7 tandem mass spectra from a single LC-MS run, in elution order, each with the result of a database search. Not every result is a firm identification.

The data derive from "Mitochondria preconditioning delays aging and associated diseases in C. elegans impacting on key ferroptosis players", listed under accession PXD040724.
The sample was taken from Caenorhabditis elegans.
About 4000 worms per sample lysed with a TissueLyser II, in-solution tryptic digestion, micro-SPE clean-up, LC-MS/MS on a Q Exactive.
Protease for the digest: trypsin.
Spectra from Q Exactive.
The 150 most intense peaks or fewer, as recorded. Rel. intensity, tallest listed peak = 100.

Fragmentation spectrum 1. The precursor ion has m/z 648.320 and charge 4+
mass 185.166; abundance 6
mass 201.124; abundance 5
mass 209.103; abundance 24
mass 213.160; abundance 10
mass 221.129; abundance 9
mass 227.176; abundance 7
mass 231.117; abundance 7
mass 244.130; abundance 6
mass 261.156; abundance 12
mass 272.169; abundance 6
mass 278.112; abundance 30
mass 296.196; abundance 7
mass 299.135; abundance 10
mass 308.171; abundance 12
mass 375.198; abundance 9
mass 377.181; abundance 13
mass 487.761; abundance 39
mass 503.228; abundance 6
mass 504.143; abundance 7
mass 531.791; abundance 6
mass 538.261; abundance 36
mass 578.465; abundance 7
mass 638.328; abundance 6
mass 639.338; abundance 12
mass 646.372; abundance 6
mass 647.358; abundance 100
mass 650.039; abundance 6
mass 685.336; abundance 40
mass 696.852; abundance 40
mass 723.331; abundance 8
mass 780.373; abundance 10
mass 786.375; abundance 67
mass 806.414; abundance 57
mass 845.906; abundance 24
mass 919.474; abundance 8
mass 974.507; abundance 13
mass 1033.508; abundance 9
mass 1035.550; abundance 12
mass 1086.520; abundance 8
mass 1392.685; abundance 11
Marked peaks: [(261.156, "y2"), (375.198, "y3"), (538.261, "y4"), (685.336, "y5"), (786.375, "y6"), (209.103, "b2"), (308.171, "b3"), (723.331, "b6"), (1035.550, "b9"), (639.338, "b11²⁺"), (1392.685, "b12"), (696.852, "b12²⁺"), (845.906, "b15²⁺"), (244.130, "y2-NH3"), (780.373, "b14-NH3²⁺"), (278.112, "YN internal"), (299.135, "PSN internal")]
Top hit: AHVHYDKAIELDPSNITFYNNK as its M+1 isotope 0.75 or AHVHYDKAIELDPSN(+0.98)ITFYNNK 0.20
Taxon: Caenorhabditis elegans

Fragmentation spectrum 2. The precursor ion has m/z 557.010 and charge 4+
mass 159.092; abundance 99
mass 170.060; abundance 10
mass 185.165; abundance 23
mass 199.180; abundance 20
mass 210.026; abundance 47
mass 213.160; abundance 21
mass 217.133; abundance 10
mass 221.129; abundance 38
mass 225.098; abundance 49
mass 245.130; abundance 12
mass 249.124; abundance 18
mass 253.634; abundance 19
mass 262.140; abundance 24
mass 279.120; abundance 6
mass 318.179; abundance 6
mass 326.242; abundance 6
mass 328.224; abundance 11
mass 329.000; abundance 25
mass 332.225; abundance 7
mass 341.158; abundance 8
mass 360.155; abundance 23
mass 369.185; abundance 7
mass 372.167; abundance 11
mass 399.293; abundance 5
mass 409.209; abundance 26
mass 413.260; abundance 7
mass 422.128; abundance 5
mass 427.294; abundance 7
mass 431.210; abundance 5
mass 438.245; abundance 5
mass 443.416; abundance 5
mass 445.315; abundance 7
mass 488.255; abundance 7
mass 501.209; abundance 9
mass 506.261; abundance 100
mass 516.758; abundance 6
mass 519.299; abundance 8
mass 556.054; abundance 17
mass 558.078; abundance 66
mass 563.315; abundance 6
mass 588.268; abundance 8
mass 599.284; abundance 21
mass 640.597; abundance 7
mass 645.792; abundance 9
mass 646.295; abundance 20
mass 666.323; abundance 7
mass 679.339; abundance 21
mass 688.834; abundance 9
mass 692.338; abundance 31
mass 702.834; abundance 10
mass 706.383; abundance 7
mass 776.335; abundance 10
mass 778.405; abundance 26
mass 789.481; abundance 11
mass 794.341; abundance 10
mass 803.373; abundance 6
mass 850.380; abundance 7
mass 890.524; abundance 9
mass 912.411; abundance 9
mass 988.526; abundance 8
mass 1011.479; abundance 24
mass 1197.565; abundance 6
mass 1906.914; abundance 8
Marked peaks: [(262.140, "y2"), (409.209, "y3"), (506.261, "y4"), (253.634, "y4²⁺"), (692.338, "y5"), (225.098, "b2"), (372.167, "b3"), (501.209, "b4"), (776.335, "b6"), (645.792, "b11²⁺"), (488.255, "y4-H2O"), (803.373, "y6-H2O"), (217.133, "PF-CO internal"), (245.130, "PF internal"), (360.155, "PFD internal"), (431.210, "WPF internal"), (159.092, "imm. W"), (646.295, "b11²⁺ iso1")]
Top hit: SHFEQFGKVDDIEWPFDK as its M+1 isotope 0.98
Modifications: none
Elemental formula: C104H142N24O31
Explained intensity: 44%
Taxon: Caenorhabditis elegans

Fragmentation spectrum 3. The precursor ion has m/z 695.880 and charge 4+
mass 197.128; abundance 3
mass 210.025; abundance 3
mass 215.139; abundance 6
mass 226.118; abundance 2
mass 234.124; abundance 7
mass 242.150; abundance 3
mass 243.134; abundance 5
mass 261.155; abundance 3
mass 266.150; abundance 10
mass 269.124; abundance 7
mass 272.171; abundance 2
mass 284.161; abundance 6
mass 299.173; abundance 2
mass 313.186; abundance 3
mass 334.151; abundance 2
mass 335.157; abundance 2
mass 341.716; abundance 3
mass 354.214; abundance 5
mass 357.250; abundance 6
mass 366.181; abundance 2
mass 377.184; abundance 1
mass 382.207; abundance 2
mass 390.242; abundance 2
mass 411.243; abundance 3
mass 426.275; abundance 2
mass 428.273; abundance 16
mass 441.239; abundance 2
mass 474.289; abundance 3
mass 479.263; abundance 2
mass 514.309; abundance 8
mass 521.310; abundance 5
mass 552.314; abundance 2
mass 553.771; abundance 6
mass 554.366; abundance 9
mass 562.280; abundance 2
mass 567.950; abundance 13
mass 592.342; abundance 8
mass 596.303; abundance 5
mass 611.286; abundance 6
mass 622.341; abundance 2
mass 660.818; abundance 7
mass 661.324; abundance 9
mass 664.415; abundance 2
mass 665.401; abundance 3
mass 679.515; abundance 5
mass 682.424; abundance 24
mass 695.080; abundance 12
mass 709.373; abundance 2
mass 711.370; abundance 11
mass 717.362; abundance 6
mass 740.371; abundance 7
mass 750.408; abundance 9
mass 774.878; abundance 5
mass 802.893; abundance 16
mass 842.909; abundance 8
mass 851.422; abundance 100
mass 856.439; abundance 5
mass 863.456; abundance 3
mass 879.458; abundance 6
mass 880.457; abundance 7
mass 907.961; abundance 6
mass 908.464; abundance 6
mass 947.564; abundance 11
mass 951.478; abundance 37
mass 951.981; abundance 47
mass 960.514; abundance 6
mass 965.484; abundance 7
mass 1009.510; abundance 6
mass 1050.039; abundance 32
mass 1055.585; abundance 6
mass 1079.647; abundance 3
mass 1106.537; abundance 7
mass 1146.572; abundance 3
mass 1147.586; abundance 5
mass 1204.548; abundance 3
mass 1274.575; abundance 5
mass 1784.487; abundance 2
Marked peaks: [(272.171, "y2"), (428.273, "y3"), (1106.537, "y8"), (553.771, "y8²⁺"), (611.286, "y9²⁺"), (660.818, "y10²⁺"), (717.362, "y11²⁺"), (802.893, "y13²⁺"), (851.422, "y14²⁺"), (567.950, "y14³⁺"), (907.961, "y15²⁺"), (951.478, "y16²⁺"), (554.366, "b6"), (682.424, "b7"), (341.716, "b7²⁺"), (390.242, "b8²⁺"), (411.243, "y3-NH3"), (1204.548, "y9-NH3"), (842.909, "y14-NH3²⁺"), (664.415, "b7-H2O"), (665.401, "b7-NH3"), (947.564, "b10-H2O"), (474.289, "b10-H2O²⁺"), (197.128, "PV internal"), (226.118, "QP internal"), (242.150, "LQ internal"), (266.150, "PVS-H2O internal"), (269.124, "PGN internal"), (284.161, "PVS internal"), (299.173, "GLQ internal"), (313.186, "AAGL internal"), (382.207, "IPGN internal"), (596.303, "PGNLVD internal"), (661.324, "y10²⁺ iso1"), (908.464, "y15²⁺ iso1"), (951.981, "y16²⁺ iso1")]
Top hit: LKAAGLQPVSIPGNLVDEFWTDRPR as its M+1 isotope 0.99
Modifications: none
Elemental formula: C126H199N35O36
Explained intensity: 64%
Taxon: Caenorhabditis elegans

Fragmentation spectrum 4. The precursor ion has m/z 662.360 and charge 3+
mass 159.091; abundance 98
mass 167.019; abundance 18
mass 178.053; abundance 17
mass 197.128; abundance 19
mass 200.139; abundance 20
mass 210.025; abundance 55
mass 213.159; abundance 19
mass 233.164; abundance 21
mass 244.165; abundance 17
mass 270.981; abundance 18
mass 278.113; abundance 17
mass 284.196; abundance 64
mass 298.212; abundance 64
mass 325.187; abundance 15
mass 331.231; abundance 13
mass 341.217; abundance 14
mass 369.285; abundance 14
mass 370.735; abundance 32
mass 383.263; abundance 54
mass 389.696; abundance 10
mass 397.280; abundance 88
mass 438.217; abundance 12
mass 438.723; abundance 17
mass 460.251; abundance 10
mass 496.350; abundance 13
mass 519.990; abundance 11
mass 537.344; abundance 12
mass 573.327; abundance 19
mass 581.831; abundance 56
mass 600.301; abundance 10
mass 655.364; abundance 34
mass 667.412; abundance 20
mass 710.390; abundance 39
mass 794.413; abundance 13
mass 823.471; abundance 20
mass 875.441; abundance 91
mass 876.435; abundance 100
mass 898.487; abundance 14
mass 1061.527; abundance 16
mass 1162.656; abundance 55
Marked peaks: [(460.251, "y4"), (573.327, "y5"), (710.390, "y6"), (823.471, "y7"), (1162.656, "y10"), (581.831, "y10²⁺"), (655.364, "y11²⁺"), (794.413, "y13²⁺")]
Top hit: IGNIYN(+0.98)FPLELHLDVAR 0.55 or IGNIYNFPLELHLDVAR as its M+1 isotope 0.30
Taxon: Caenorhabditis elegans

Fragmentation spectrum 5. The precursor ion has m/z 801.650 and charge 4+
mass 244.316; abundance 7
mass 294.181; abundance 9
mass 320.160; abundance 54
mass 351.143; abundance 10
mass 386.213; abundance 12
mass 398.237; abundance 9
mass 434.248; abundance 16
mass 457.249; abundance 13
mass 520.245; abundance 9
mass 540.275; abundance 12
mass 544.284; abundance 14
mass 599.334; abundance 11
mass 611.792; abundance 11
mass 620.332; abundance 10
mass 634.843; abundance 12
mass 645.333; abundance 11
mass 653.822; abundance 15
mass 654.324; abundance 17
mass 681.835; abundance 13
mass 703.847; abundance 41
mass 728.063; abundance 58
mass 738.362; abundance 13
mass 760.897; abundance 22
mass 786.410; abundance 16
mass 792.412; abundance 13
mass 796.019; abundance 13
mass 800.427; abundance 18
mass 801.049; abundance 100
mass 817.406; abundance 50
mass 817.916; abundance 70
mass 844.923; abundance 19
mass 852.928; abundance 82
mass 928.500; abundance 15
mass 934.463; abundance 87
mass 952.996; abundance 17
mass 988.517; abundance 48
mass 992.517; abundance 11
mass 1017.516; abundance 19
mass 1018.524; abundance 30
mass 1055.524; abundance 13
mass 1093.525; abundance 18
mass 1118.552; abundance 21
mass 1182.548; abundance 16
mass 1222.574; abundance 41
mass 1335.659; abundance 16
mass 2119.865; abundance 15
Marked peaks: [(540.275, "y8²⁺"), (703.847, "y11²⁺"), (817.406, "y13²⁺"), (852.928, "y14²⁺"), (934.463, "y15²⁺"), (1055.524, "y17²⁺"), (792.412, "b6"), (1093.525, "b9"), (1222.574, "b10"), (611.792, "b10²⁺"), (1335.659, "b11")]
Top hit: EFRPYVTAEELYANLTPEQAEFC(+57.02)IRR as its M+1 isotope 0.90
Modifications: carbamidomethylation on C23
Elemental formula: C143H216N38O44S
Explained intensity: 34%
Taxon: Caenorhabditis elegans

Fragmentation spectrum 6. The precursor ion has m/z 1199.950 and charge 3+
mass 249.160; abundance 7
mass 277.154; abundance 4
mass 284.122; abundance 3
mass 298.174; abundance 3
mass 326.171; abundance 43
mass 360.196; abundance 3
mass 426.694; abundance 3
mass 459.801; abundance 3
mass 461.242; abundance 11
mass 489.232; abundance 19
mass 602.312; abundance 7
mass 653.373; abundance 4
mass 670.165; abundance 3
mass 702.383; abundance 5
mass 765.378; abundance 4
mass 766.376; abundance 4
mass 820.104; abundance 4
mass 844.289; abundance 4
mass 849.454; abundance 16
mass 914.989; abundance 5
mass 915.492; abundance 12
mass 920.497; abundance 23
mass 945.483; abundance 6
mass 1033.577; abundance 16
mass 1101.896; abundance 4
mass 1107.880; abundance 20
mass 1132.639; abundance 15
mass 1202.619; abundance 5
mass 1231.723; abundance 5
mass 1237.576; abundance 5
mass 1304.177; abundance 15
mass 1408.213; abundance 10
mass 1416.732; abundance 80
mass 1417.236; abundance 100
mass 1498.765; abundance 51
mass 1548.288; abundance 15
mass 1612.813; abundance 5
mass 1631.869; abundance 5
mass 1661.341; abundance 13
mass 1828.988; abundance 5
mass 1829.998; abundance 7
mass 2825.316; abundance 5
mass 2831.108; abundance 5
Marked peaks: [(360.196, "y3"), (702.383, "y7"), (849.454, "y8"), (920.497, "y9"), (1033.577, "y10"), (1132.639, "y11"), (1231.723, "y12"), (1829.998, "y17"), (915.492, "y17²⁺"), (1304.177, "y25²⁺"), (1498.765, "y28²⁺"), (1548.288, "y29²⁺"), (1612.813, "y30²⁺"), (1661.341, "y31²⁺"), (277.154, "b2"), (602.312, "b5"), (765.378, "b6"), (1408.213, "y27-H2O²⁺"), (249.160, "a2"), (284.122, "PEG internal"), (298.174, "LSP internal"), (326.171, "PEV internal"), (489.232, "PEVY internal")]
Top hit: YLPEVYPEGFQGTSLSPKEQ(+0.98)DVVIAFASALNAR 0.55 or YLPEVYPEGFQ(+0.98)GTSLSPKEQDVVIAFASALNAR 0.25

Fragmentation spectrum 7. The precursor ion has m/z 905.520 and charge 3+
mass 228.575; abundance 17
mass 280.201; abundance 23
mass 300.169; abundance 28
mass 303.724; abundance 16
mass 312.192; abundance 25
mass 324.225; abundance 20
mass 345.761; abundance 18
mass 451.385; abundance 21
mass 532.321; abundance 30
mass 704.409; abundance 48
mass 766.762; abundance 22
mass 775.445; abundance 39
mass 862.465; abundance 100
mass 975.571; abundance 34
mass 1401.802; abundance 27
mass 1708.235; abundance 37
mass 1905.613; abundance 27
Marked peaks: [(532.321, "y4"), (704.409, "y6"), (775.445, "y7"), (862.465, "y8"), (975.571, "y9"), (300.169, "b2"), (312.192, "LTP internal"), (324.225, "PIL internal")]
Top hit: WLYDQLTPITPILLALSAATPIFR as its M+1 isotope 0.90
Modifications: none
Elemental formula: C131H205N29O33
Explained intensity: 61%
Taxon: Caenorhabditis elegans